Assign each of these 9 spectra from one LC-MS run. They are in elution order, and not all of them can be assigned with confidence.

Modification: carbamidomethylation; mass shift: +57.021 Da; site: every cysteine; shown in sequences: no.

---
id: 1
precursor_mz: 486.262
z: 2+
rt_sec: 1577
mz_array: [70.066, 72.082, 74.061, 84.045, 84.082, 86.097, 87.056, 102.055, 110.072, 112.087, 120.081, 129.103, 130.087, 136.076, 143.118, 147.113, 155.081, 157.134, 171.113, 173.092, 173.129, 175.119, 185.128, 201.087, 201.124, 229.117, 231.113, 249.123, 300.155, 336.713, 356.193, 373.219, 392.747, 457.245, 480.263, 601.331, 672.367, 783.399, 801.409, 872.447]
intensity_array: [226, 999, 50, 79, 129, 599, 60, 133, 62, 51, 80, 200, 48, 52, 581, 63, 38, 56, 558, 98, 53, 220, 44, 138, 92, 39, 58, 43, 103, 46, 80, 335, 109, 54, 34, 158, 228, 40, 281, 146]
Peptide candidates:
#1 VAEADLPTR (99%)
Neutral mass: 970.509 Da
Peaks accounted for: [(72.082, "Imm-V"), (86.097, "Imm-L/I"), (143.118, "a2"), (171.113, "b2"), (373.219, "y3"), (801.409, "y7"), (672.367, "y6"), (70.066, "Imm-P"), (175.119, "y1"), (601.331, "y5"), (872.447, "y8"), (201.087, "int AE"), (102.055, "Imm-E"), (300.155, "b3"), (173.092, "int AE-CO"), (201.124, "int DL-CO"), (356.193, "y3-NH3"), (84.045, "Imm-E-H2O"), (112.087, "Imm-R-NH3"), (74.061, "Imm-T"), (783.399, "y7-H2O"), (229.117, "int DL")]

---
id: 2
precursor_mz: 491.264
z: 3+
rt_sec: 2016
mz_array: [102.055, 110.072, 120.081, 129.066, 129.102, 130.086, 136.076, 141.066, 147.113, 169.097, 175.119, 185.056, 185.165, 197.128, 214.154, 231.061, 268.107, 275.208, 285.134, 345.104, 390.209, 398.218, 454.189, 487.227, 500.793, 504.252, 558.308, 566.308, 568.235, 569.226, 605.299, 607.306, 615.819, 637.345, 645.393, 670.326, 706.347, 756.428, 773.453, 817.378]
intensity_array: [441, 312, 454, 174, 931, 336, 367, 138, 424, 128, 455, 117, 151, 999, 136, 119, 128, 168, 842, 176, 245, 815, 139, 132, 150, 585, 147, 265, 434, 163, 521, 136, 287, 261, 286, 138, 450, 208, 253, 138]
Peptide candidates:
#1 QLDDNLQEQLKK (99%)
Neutral mass: 1470.770 Da
Peaks accounted for: [(129.102, "y1-H2O"), (102.055, "Imm-E"), (568.235, "b5-H2O"), (147.113, "y1"), (130.086, "y1-NH3"), (615.819, "y10(2+)"), (645.393, "y5"), (773.453, "y6"), (756.428, "y6-NH3"), (345.104, "int DDN"), (275.208, "y2"), (569.226, "b5-NH3"), (500.793, "y8(2+)"), (558.308, "y9(2+)"), (454.189, "b4-H2O"), (607.306, "y10-NH3(2+)"), (214.154, "a2")]
Another precursor seems to contribute: FHLPAAETTNNTR, 3+, precursor 491.25. Ions: y1 175.119, b2 285.134, y3 390.209, b3 398.218, y4 504.252, b5 566.308, y5 605.299, b6 637.345, y6 706.347

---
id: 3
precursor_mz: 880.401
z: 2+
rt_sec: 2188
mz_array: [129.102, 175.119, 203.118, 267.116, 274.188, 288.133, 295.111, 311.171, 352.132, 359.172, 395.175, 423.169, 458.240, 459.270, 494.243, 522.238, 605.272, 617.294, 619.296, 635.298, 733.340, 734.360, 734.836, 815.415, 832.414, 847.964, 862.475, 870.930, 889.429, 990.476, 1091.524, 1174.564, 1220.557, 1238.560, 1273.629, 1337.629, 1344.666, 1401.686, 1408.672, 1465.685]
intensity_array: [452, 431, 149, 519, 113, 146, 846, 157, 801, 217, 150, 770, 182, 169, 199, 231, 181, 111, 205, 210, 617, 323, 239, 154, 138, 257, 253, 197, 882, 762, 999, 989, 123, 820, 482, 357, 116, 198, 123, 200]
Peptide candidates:
#1 M[Oxidation]FGAVM[Oxidation]TTGVNCGQVR (99%)
Neutral mass: 1758.787 Da
Peaks accounted for: [(1091.524, "y10"), (1174.564, "y11-CH4SO"), (889.429, "y8"), (295.111, "b2"), (1238.560, "y11"), (352.132, "b3"), (423.169, "b4"), (990.476, "y9"), (733.340, "y6"), (267.116, "a2"), (1273.629, "y12-CH4SO"), (175.119, "y1"), (1337.629, "y12"), (522.238, "b5"), (359.172, "b4-CH4SO"), (619.296, "y5"), (1465.685, "y14"), (494.243, "a5"), (1401.686, "y14-CH4SO"), (458.240, "b5-CH4SO"), (605.272, "b6-CH4SO"), (459.270, "y4"), (395.175, "a4"), (288.133, "b3-CH4SO"), (832.414, "y7"), (1408.672, "y13"), (1220.557, "y11-H2O"), (1344.666, "y13-CH4SO"), (274.188, "y2")]

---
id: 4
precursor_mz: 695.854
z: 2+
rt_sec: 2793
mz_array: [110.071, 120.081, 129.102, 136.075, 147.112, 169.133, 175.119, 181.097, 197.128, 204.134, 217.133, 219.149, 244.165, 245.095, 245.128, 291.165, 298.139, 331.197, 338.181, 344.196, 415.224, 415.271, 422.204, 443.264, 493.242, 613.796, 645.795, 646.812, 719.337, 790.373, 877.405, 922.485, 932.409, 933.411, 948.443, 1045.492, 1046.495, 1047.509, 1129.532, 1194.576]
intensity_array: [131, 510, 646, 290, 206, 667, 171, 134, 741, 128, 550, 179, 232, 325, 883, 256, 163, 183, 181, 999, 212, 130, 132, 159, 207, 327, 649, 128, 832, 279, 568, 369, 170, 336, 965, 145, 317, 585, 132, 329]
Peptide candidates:
#1 VPFVASAPEAMSGK (99%)
Neutral mass: 1389.693 Da
Peaks accounted for: [(344.196, "b3"), (948.443, "y10"), (245.128, "int PF"), (719.337, "y7"), (197.128, "b2"), (169.133, "a2"), (129.102, "y1-H2O"), (1047.509, "y11"), (877.405, "y9"), (217.133, "int PF-CO"), (120.081, "Imm-F"), (1194.576, "y12"), (790.373, "y8"), (291.165, "y3"), (493.242, "y5"), (147.112, "y1"), (298.139, "int APE"), (443.264, "b4"), (422.204, "y4"), (415.271, "a4"), (204.134, "y2")]

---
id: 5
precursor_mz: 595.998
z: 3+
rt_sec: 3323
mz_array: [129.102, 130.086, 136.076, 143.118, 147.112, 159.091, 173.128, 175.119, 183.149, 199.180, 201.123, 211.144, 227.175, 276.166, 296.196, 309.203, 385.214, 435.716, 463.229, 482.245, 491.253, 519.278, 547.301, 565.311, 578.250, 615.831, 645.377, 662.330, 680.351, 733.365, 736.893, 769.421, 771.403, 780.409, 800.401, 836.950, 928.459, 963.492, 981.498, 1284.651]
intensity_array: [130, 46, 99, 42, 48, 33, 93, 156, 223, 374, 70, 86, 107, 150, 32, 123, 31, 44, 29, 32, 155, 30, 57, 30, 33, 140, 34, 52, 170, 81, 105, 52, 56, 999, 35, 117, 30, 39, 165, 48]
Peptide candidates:
#1 IISLETALQAGRQETR (99%)
Neutral mass: 1784.972 Da
Peaks accounted for: [(780.409, "y14(2+)"), (199.180, "a2"), (680.351, "y12(2+)"), (175.119, "y1"), (276.166, "y2"), (615.831, "y11(2+)"), (836.950, "y15(2+)"), (227.175, "b2"), (736.893, "y13(2+)"), (173.128, "int IS-CO"), (201.123, "int IS"), (771.403, "y14-H2O(2+)"), (800.401, "y7-NH3"), (296.196, "b3-H2O"), (928.459, "y8-NH3"), (565.311, "y10(2+)")]

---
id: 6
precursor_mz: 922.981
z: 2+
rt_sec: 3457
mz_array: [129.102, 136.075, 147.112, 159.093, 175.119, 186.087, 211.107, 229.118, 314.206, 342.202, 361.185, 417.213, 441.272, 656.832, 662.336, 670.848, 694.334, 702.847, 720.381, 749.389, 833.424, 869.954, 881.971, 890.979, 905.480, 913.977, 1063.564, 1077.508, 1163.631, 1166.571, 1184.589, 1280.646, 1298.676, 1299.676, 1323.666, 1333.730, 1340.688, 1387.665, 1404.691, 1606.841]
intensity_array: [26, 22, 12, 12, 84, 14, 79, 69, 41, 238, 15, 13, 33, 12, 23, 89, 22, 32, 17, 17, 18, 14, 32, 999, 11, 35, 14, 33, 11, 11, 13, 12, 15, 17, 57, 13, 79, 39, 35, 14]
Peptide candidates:
#1 [Acetyl]-SVLVPM[Oxidation]VVEQTSRGER (90%)
Neutral mass: 1843.947 Da
Peaks accounted for: [(890.979, "precursor-CH4SO(2+)"), (342.202, "b3"), (670.848, "y12-CH4SO(2+)"), (175.119, "y1"), (211.107, "b2-H2O"), (1340.688, "y12-CH4SO"), (229.118, "b2"), (314.206, "a3"), (1387.665, "y12-NH3"), (913.977, "precursor-H2O(2+)"), (1404.691, "y12"), (441.272, "b4"), (702.847, "y12(2+)"), (694.334, "y12-NH3(2+)"), (833.424, "y7"), (361.185, "y3"), (1606.841, "b15-CH4SO")]

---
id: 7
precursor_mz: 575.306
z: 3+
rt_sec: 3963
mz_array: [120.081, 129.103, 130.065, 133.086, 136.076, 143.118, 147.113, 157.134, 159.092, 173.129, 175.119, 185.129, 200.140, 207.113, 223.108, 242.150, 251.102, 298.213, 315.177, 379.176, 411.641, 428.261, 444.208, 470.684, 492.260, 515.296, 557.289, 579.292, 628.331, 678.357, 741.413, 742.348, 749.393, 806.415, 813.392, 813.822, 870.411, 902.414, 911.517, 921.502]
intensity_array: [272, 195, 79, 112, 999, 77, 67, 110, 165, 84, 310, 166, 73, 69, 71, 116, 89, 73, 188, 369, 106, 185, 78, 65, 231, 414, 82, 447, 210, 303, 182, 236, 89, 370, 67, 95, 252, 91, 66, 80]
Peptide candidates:
#1 IALQSDLLGAYSLGM[Oxidation]R (50%)
#2 IAIQSDLLGAYSLGM[Oxidation]R (50%)
Leucine and isoleucine cannot be told apart here.
Neutral mass: 1722.896 Da
Peaks accounted for, assuming the first: [(136.076, "Imm-Y"), (579.292, "y5"), (515.296, "y5-CH4SO"), (806.415, "y8-CH4SO"), (379.176, "y3"), (175.119, "y1"), (678.357, "y6-CH4SO"), (870.411, "y8"), (742.348, "y6"), (492.260, "y4"), (628.331, "b6"), (315.177, "y3-CH4SO"), (428.261, "y4-CH4SO"), (741.413, "b7"), (185.129, "b2"), (242.150, "int LQ"), (157.134, "a2"), (749.393, "y7-CH4SO"), (251.102, "int YS"), (444.208, "int LQSD"), (298.213, "b3"), (223.108, "int YS-CO"), (813.392, "y7"), (911.517, "b9")]

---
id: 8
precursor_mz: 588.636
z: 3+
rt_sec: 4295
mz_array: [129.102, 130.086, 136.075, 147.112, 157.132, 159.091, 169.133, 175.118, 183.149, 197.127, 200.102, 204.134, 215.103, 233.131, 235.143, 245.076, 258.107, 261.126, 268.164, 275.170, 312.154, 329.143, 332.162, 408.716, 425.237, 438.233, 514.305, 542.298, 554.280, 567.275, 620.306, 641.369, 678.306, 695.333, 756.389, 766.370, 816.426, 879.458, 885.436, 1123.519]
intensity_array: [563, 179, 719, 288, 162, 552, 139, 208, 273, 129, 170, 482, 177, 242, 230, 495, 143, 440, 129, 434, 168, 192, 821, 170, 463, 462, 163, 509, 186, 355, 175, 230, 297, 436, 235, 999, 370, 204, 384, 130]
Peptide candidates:
#1 M[Oxidation]IAPIVDELAQEYAGK (99%)
Neutral mass: 1762.886 Da
Peaks accounted for: [(766.370, "y7"), (332.162, "b3"), (136.075, "Imm-Y"), (129.102, "y1-H2O"), (542.298, "b5"), (245.076, "int DE"), (204.134, "y2"), (425.237, "int PIVD"), (438.233, "y4"), (261.126, "b2"), (695.333, "y6"), (275.170, "y3"), (885.436, "b8"), (567.275, "y5"), (678.306, "y6-NH3"), (147.112, "y1"), (233.131, "a2"), (756.389, "b7"), (641.369, "b6"), (879.458, "y8"), (329.143, "int AQE"), (554.280, "int PIVDE"), (130.086, "y1-NH3"), (215.103, "int VD"), (200.102, "int AQ"), (514.305, "a5"), (258.107, "int QE"), (1123.519, "y10"), (197.127, "b2-CH4SO"), (268.164, "b3-CH4SO")]

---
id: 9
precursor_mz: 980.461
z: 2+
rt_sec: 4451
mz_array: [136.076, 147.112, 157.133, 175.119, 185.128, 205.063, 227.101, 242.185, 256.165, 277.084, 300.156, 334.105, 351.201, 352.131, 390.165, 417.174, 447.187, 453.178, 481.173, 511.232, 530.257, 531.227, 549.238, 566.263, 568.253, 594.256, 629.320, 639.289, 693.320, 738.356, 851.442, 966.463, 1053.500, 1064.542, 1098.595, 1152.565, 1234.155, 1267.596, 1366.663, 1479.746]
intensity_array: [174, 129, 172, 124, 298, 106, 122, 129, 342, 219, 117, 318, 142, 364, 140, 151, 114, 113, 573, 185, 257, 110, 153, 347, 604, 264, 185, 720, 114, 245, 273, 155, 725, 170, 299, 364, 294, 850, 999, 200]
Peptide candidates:
#1 FGM[Oxidation]EIVDVSDLVAGCGFK (99%)
Neutral mass: 1958.907 Da
Peaks accounted for: [(1366.663, "y13"), (1267.596, "y12"), (1053.500, "y10"), (639.289, "y6"), (568.253, "y5"), (481.173, "b4"), (352.131, "b3"), (1152.565, "y11"), (566.263, "a5"), (334.105, "int GM[Oxidation]E"), (851.442, "y8"), (594.256, "b5"), (530.257, "b5-CH4SO"), (738.356, "y7"), (277.084, "int M[Oxidation]E"), (1479.746, "y14"), (511.232, "y4"), (966.463, "y9"), (417.174, "b4-CH4SO"), (351.201, "y3"), (390.165, "int M[Oxidation]EI"), (147.112, "y1"), (447.187, "int GM[Oxidation]EI"), (693.320, "b6"), (453.178, "a4"), (205.063, "int GM[Oxidation]")]

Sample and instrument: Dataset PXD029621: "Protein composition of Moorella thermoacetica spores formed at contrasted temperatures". Origin (species): Moorella thermoacetica ATCC 39073. Spores lysed by bead beating, proteins given a short SDS-PAGE migration and in-gel trypsin digestion; nanoLC C18 75-min gradient on a Q Exactive Plus, data-dependent HCD, label-free spectral counting. Recorded for this sample: strain: ATCC 39073; material: spores; treatment: sporulation at 55 °C; medium: meat liver agar; extract: total spore protein extract. Cleavage enzyme: trypsin. Acquisition details: instrument Exactive Plus, fragmentation HCD.